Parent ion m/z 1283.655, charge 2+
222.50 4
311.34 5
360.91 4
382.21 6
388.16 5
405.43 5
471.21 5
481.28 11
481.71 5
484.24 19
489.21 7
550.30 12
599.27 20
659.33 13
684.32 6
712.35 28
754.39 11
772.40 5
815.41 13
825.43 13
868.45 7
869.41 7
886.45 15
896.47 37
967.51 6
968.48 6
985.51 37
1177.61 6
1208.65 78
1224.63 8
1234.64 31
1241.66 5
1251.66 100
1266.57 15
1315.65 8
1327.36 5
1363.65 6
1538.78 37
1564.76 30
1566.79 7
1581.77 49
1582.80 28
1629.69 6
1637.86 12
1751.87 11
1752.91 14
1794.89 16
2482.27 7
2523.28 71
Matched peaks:
y11	1251.66
b10	985.51
y8	896.47
y11-17	1234.64
y14-17	1564.76
y6	712.35
y5	599.27
y4	484.24
y16	1794.89
b9	886.45
b7	659.33
y7	825.43
b6-18	481.28
b8-18	754.39
b13	1315.65
internal-TC(+57.02)LN	489.21
b9-17	869.41
b10-18	967.51
b10-17	968.48
b8	772.40
internal-C(+57.02)LN	388.16
Peptide matches: {"VALGGTC(+57.02)LNVGC(+57.02)IPSK(+43.01)ALLDSSYK": "toss-up"}
Measured neutral mass: 2565.295 Da

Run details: The sample derives from Pseudomonas aeruginosa BWHPSA046. Sample details: strain: PAO1; material: total cell lysate; extract: streptavidin enrichment of desthiobiotin-clicked proteins. Enzyme: trypsin. Spectrometer: Q Exactive Plus. Note that fragments of known charge are reported as if singly charged.